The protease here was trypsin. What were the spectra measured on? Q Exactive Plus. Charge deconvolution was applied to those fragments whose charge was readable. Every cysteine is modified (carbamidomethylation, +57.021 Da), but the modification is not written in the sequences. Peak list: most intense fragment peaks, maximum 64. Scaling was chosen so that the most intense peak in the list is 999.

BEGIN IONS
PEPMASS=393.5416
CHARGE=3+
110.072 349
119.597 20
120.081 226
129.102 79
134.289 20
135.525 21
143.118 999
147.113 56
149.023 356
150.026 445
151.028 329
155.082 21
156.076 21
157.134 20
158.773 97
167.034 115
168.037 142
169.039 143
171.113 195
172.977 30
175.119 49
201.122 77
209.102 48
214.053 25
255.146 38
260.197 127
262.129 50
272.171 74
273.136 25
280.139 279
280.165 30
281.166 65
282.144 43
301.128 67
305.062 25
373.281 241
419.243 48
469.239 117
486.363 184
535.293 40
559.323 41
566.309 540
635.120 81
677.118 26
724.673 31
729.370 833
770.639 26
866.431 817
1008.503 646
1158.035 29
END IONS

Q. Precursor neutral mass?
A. M = (m/z − 1.00728) × 3 = 1177.603 Da.

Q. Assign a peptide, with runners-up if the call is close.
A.
#1 GLAAHYFFPR - 0.99

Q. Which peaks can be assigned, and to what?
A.
mz,ion
175.12,y1
272.17,y2
419.24,y3
566.31,y4
729.37,y5
866.43,y6
469.24,y7++
1008.50,y8
171.11,b2
255.15,y2-NH3
143.12,a2
209.10,int AH
273.14,int HY-CO
280.14,int AAH
301.13,int HY
110.07,imm(H)
120.08,imm(F)

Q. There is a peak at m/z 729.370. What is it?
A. Assignment for m/z 729.370: y5, i.e. the last 5 residues (YFFPR), charge 1+.

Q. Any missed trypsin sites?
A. Missed cleavages: none.

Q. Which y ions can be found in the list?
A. y1, y2, y3, y4, y5, y6, y7 and y8.